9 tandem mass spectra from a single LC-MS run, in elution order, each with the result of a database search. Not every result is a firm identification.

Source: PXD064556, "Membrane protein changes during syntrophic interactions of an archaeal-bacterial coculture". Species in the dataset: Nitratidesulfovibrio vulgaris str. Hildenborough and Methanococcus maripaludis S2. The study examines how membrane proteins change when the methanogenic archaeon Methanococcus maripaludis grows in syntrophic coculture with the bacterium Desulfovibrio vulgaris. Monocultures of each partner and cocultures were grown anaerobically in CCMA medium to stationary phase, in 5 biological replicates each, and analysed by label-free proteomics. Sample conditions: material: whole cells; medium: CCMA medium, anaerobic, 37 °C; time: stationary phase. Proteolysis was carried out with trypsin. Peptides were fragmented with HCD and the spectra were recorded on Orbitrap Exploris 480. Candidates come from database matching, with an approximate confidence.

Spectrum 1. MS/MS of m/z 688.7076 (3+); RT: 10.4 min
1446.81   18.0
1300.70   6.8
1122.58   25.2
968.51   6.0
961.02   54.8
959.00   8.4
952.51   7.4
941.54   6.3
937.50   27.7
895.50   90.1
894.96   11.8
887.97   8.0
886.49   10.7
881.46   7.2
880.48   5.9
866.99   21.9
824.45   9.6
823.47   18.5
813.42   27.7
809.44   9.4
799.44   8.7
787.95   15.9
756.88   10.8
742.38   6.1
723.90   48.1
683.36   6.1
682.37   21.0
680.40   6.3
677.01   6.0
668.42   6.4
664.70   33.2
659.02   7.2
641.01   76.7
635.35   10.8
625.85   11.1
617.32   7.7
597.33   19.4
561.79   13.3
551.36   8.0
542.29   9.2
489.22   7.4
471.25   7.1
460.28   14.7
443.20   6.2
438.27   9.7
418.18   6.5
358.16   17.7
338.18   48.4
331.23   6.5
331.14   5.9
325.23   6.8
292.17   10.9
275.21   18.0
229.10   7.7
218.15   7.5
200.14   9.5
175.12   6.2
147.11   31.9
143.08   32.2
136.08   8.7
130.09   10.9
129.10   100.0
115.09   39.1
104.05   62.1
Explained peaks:
m/z 147.11: y1 +K
m/z 275.21: y2 +K
m/z 438.27: y3 +Y
m/z 551.36: y4 +L
m/z 680.40: y5 +E
m/z 809.44: y6 +E
m/z 880.48: y7 +A
m/z 937.50: y8 +G
m/z 1122.58: y10 +GQ
m/z 561.79: y10++
m/z 625.85: y11++ +K
m/z 1446.81: y13 +PV
m/z 723.90: y13++
m/z 787.95: y14++ +K
m/z 823.47: y15++ +A
m/z 866.99: y16++ +S
m/z 895.50: y17++ +G
m/z 597.33: y17+++
m/z 961.02: y18++ +M
m/z 641.01: y18+++
m/z 664.70: y19+++ +A
m/z 143.08: b2 +AA
m/z 331.14: b4 +MG
m/z 418.18: b5 +S
m/z 489.22: b6 +A
m/z 617.32: b7 +K
m/z 813.42: b9 +PV
m/z 756.88: b16++
m/z 894.96: b18++ +LY
m/z 959.00: b19++ +K
m/z 129.10: y1-H2O
m/z 130.09: y1-NH3
m/z 886.49: y17-H2O++
m/z 952.51: y18-NH3++
m/z 683.36: b15-H2O++
m/z 115.09: a2
m/z 682.37: prec-H2O+++
m/z 200.14: int. AK
m/z 292.17: int. YK
m/z 325.23: int. KPV
m/z 104.05: imm(M)
m/z 136.08: imm(Y)
Interpretation: AAMGSAKPVKGQGAEELYKK selected as M+1 [99%]

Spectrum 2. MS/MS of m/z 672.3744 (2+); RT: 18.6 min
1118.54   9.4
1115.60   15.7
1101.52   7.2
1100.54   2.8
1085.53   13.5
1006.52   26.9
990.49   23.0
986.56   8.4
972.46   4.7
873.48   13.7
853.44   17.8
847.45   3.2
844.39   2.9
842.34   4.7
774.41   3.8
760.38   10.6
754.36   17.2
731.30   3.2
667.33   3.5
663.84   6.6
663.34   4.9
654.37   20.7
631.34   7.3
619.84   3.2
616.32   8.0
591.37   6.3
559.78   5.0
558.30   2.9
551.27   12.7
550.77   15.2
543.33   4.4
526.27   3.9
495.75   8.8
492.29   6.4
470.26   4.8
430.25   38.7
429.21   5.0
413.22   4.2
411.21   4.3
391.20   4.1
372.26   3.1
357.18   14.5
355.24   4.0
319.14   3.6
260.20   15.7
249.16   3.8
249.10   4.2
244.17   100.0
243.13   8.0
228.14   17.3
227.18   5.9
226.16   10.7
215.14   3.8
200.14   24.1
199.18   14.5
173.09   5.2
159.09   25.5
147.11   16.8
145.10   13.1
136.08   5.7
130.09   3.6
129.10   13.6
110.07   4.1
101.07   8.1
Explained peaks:
m/z 147.11: y1 +K
m/z 244.17: y2 +P
m/z 372.26: y3 +K
m/z 631.34: y6 +SGD
m/z 760.38: y7 +E
m/z 873.48: y8 +L
m/z 986.56: y9 +I
m/z 1115.60: y10 +E
m/z 558.30: y10++
m/z 228.14: b2 +NI
m/z 357.18: b3 +E
m/z 470.26: b4 +I
m/z 129.10: y1-H2O
m/z 130.09: y1-NH3
m/z 226.16: y2-H2O
m/z 355.24: y3-NH3
m/z 200.14: a2
Interpretation: NIEILESGDKPK selected as M+1 [99%]

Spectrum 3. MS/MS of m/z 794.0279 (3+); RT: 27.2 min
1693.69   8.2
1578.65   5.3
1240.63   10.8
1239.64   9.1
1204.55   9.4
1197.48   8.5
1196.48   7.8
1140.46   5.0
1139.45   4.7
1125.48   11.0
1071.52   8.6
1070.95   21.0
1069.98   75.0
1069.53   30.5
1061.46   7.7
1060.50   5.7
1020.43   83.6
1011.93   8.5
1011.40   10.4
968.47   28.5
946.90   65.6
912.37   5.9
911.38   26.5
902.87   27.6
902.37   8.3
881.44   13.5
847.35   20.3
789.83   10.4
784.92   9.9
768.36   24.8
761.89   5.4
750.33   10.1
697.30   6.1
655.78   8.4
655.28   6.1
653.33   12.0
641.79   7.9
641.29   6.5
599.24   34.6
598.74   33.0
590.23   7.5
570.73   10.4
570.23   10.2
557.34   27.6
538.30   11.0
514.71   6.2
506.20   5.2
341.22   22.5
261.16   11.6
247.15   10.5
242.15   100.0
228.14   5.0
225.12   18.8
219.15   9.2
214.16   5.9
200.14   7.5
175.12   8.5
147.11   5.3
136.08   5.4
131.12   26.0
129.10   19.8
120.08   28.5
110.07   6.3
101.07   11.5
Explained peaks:
m/z 175.12: y1 +R
m/z 538.30: y4 +YIS
m/z 653.33: y5 +D
m/z 768.36: y6 +D
m/z 881.44: y7 +L
m/z 968.47: y8 +S
m/z 1069.53: y9 +T
m/z 1239.64: y11 +GL
m/z 1011.40: b9
m/z 506.20: b9++
m/z 1139.45: b10 +Q
m/z 570.23: b10++
m/z 1196.48: b11 +G
m/z 598.74: b11++
m/z 655.28: b12++ +L
m/z 590.23: b11-NH3++
m/z 697.30: b13-NH3++
m/z 101.07: imm(Q)
m/z 110.07: imm(H)
m/z 120.08: imm(F)
m/z 136.08: imm(Y)
m/z 570.73: b10++ isotope
m/z 599.24: b11++ isotope
m/z 655.78: b12++ isotope
m/z 1140.46: b10 isotope
m/z 1197.48: b11 isotope
m/z 1240.63: y11 isotope
Interpretation: FNSSHHDDAQGLTSLDDYISR selected as M+2 [98%]

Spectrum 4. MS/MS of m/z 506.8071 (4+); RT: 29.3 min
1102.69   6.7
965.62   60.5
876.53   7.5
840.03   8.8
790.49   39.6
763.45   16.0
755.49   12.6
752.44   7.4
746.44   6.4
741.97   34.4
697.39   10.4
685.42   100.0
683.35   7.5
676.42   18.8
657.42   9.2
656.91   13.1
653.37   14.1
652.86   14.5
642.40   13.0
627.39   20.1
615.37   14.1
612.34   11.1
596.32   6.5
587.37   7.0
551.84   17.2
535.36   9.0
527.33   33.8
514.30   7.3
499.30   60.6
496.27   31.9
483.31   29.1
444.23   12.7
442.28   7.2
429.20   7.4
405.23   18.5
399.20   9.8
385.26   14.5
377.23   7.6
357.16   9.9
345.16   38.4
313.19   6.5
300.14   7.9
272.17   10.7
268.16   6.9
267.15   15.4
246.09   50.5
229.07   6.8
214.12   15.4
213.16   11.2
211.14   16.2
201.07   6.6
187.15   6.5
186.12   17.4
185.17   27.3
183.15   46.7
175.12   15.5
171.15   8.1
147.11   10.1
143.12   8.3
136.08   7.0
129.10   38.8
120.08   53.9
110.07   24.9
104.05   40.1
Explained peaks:
m/z 175.12: y1 +R
m/z 385.26: y3 +PL
m/z 514.30: y4 +E
m/z 642.40: y5 +K
m/z 755.49: y6 +L
m/z 965.62: y8 +PI
m/z 483.31: y8++
m/z 1102.69: y9 +H
m/z 551.84: y9++
m/z 656.91: y11++ +PI
m/z 685.42: y12++ +G
m/z 741.97: y13++ +I
m/z 790.49: y14++ +P
m/z 527.33: y14+++
m/z 840.03: y15++ +V
m/z 246.09: b2 +MN
m/z 345.16: b3 +V
m/z 444.23: b4 +V
m/z 313.19: y5-NH3++
m/z 676.42: y12-H2O++
m/z 229.07: b2-NH3
m/z 183.15: int. PI-CO
m/z 186.12: int. NV-CO
m/z 211.14: int. PI
m/z 214.12: int. NV
m/z 268.16: int. PIG
m/z 405.23: int. GPIH
m/z 615.37: int. PIGPIH
m/z 104.05: imm(M)
m/z 110.07: imm(H)
Interpretation: MNVVPIGPIHPILKEPLR selected as M+1 [99%]

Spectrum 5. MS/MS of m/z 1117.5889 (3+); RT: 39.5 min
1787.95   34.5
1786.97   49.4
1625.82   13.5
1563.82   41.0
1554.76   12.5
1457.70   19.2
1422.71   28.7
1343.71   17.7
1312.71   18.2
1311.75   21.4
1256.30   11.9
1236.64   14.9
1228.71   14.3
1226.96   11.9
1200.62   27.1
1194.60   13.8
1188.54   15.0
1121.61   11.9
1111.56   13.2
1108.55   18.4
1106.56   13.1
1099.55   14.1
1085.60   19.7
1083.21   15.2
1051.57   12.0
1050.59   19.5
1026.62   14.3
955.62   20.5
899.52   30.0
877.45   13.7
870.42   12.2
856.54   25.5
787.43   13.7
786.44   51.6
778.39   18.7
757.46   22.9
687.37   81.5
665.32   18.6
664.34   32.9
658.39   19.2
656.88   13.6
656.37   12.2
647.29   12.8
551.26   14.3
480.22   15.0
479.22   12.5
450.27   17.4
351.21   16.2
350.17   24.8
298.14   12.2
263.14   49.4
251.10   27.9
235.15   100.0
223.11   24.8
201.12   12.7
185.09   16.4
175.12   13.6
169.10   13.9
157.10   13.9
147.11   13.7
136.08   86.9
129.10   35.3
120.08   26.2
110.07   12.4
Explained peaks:
m/z 147.11: y1 +K
m/z 656.37: y13++
m/z 480.22: b5
m/z 551.26: b6 +A
m/z 664.34: b7 +L
m/z 1111.56: b24++
m/z 129.10: y1-H2O
m/z 110.07: imm(H)
m/z 120.08: imm(F)
m/z 136.08: imm(Y)
Interpretation: HGDAVALPDGTVVGVVTSGSFAPSVGHAVALAYVK selected as M+2 [60%]

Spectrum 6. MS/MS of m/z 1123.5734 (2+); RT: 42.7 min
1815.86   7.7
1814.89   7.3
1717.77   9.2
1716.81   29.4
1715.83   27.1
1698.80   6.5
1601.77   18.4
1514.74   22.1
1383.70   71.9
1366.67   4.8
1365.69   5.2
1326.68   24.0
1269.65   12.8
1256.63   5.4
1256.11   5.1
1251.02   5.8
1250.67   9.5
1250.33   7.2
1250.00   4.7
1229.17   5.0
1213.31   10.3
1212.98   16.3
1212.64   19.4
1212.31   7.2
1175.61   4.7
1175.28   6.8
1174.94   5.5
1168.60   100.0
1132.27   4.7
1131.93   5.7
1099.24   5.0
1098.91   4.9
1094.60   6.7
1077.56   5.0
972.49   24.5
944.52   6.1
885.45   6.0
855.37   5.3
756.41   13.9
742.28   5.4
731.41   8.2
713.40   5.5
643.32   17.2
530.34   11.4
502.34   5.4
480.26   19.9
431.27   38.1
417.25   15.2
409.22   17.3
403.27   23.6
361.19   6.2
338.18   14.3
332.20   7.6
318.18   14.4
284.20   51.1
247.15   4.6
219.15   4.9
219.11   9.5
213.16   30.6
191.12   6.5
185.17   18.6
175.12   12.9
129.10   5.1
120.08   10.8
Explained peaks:
m/z 175.12: y1 +R
m/z 338.18: y2 +Y
m/z 409.22: y3 +A
m/z 480.26: y4 +A
m/z 643.32: y5 +Y
m/z 756.41: y6 +L
m/z 885.45: y7 +E
m/z 972.49: y8 +S
m/z 1168.60: y10 +PV
m/z 1269.65: y11 +T
m/z 1326.68: y12 +G
m/z 1383.70: y13 +G
m/z 1514.74: y14 +M
m/z 1601.77: y15 +S
m/z 1715.83: y16 +N
m/z 1814.89: y17 +V
m/z 213.16: b2 +VI
m/z 284.20: b3 +A
m/z 431.27: b4 +F
m/z 530.34: b5 +V
m/z 731.41: b7 +NS
m/z 1365.69: y13-H2O
m/z 1366.67: y13-NH3
m/z 713.40: b7-H2O
m/z 1256.63: b13-NH3
m/z 185.17: a2
m/z 403.27: a4
m/z 502.34: a5
m/z 191.12: int. AF-CO
m/z 219.11: int. AF
m/z 219.15: int. FV-CO
m/z 247.15: int. FV
m/z 318.18: int. AFV
m/z 332.20: int. IAF
m/z 361.19: int. FVN
m/z 120.08: imm(F)
Interpretation: VIAFVNSMGGTPVSELYAAYR selected as M+1 [99%]

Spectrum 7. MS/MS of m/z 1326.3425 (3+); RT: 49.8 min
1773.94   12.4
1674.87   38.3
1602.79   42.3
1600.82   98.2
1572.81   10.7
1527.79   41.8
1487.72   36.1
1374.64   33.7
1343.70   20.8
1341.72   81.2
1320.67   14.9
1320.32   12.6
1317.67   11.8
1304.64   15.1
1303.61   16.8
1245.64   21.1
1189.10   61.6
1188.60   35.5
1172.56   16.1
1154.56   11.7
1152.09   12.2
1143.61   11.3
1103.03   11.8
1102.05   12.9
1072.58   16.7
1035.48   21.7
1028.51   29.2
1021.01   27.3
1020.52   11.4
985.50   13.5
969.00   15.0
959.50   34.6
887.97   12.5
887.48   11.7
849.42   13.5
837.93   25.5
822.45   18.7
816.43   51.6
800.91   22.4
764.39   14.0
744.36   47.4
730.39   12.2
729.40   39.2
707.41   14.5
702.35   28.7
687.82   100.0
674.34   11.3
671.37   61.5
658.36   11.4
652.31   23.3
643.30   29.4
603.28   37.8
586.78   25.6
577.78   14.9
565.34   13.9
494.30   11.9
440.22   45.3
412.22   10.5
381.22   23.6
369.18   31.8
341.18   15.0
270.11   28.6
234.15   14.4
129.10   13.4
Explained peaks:
m/z 234.15: y2 +SK
m/z 381.22: y3 +F
m/z 494.30: y4 +L
m/z 565.34: y5 +A
m/z 707.41: y7 +AA
m/z 822.45: y8 +D
m/z 959.50: y9 +H
m/z 1072.58: y10 +L
m/z 1143.61: y11 +A
m/z 1341.72: y13 +PT
m/z 671.37: y13++
m/z 1527.79: y15 +GE
m/z 764.39: y15++
m/z 1674.87: y16 +F
m/z 837.93: y16++
m/z 1773.94: y17 +V
m/z 887.48: y17++
m/z 969.00: y18++ +Y
m/z 1188.60: y23++
m/z 658.36: b6
m/z 729.40: b7 +A
m/z 816.43: b8 +S
m/z 1028.51: b10 +PD
m/z 1172.56: b12 +GS
m/z 586.78: b12++
m/z 1303.61: b13 +M
m/z 652.31: b13++
m/z 1374.64: b14 +A
m/z 687.82: b14++
m/z 1487.72: b15 +L
m/z 744.36: b15++
m/z 1600.82: b16 +L
m/z 800.91: b16++
m/z 849.42: b17++ +P
m/z 1020.52: b21++
m/z 1102.05: b22++ +Y
m/z 129.10: y1-H2O
m/z 1103.03: y21-NH3++
m/z 1154.56: b12-H2O
m/z 577.78: b12-H2O++
m/z 643.30: b13-H2O++
m/z 1572.81: a16
m/z 1320.32: prec-NH3+++
m/z 270.11: int. PDG
m/z 369.18: int. PGDV
m/z 440.22: int. PGDVA
m/z 603.28: int. PGDVAY
m/z 1021.01: b21++ isotope
m/z 1189.10: y23++ isotope
Interpretation: RGETTLASPDGSMALLPGDVAYVFGEPTALHDAAALFSK selected as M+1 [99%]

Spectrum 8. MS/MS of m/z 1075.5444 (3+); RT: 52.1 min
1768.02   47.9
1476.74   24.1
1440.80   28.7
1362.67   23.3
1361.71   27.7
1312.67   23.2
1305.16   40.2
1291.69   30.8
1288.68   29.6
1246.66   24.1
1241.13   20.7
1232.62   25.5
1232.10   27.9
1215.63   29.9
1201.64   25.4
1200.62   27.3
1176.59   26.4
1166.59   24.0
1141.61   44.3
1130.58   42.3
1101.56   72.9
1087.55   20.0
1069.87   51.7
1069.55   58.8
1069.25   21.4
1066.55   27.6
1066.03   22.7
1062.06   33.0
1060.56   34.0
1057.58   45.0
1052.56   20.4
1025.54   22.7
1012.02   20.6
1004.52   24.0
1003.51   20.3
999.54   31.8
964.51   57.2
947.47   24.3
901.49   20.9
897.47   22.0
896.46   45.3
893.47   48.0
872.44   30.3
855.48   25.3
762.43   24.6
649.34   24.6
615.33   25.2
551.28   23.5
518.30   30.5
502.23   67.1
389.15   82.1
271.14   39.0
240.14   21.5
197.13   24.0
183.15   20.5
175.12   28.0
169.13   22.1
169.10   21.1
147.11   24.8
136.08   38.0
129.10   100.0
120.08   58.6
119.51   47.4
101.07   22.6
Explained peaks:
m/z 147.11: y1 +K
m/z 518.30: y6
m/z 649.34: y7 +M
m/z 762.43: y8 +L
m/z 893.47: y9 +M
m/z 964.51: y10 +A
m/z 1101.56: y11 +H
m/z 551.28: y11++
m/z 1200.62: y12 +V
m/z 1476.74: y14 +EF
m/z 896.46: y17++ +PFA
m/z 1176.59: y22++
m/z 1241.13: y23++ +E
m/z 1305.16: y24++ +K
m/z 1361.71: y25++ +I
m/z 389.15: b3 +MEQ
m/z 502.23: b4 +I
m/z 615.33: b5 +I
m/z 872.44: b7 +KE
m/z 1003.51: b8 +M
m/z 1062.06: b18++
m/z 1130.58: b19++ +H
m/z 129.10: y1-H2O
m/z 947.47: y10-NH3
m/z 1066.55: y20-H2O++
m/z 1232.10: y23-H2O++
m/z 1069.55: prec-NH3+++
m/z 101.07: imm(Q)
m/z 120.08: imm(F)
m/z 1004.52: b8 isotope
Interpretation: MEQIIKEMAKETPFAEFVHAMLMGGLGSK selected as M+1 [99%]

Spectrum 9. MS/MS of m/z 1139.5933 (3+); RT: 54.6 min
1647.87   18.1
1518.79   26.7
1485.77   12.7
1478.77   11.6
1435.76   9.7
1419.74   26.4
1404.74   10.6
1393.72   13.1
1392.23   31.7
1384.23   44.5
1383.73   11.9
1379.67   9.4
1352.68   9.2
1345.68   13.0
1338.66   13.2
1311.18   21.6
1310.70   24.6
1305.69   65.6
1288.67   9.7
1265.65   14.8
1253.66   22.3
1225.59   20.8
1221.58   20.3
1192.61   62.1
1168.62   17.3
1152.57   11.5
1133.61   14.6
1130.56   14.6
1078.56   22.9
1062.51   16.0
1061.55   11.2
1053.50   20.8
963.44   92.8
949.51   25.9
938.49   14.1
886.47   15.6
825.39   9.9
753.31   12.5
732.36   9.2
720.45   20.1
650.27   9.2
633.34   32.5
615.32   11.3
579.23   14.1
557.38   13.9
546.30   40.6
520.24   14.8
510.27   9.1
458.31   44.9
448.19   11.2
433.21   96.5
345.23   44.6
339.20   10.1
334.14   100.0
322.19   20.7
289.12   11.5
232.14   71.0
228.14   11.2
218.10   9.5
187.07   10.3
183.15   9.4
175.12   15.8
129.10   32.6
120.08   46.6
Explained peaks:
m/z 175.12: y1 +R
m/z 232.14: y2 +G
m/z 345.23: y3 +I
m/z 458.31: y4 +I
m/z 557.38: y5 +V
m/z 720.45: y6 +Y
m/z 949.51: y8 +ND
m/z 1078.56: y9 +E
m/z 1192.61: y10 +N
m/z 1305.69: y11 +L
m/z 1404.74: y12 +V
m/z 1518.79: y13 +N
m/z 1265.65: y24++
m/z 1392.23: y27++ +PGV
m/z 1435.76: y28++ +S
m/z 187.07: b2 +DA
m/z 334.14: b3 +F
m/z 433.21: b4 +V
m/z 546.30: b5 +I
m/z 633.34: b6 +S
m/z 886.47: b9 +PGV
m/z 1288.67: y11-NH3
m/z 1383.73: y27-NH3++
m/z 615.32: b6-H2O
m/z 1352.68: b15-H2O
m/z 1133.61: prec-NH3+++
m/z 228.14: int. NL
m/z 510.27: int. PGVGAQ
m/z 120.08: imm(F)
m/z 1384.23: y27-NH3++ isotope
Interpretation: DAFVISPGVGAQGGNLSDVLNVLNENDYVIIGR selected as M+1 [95%]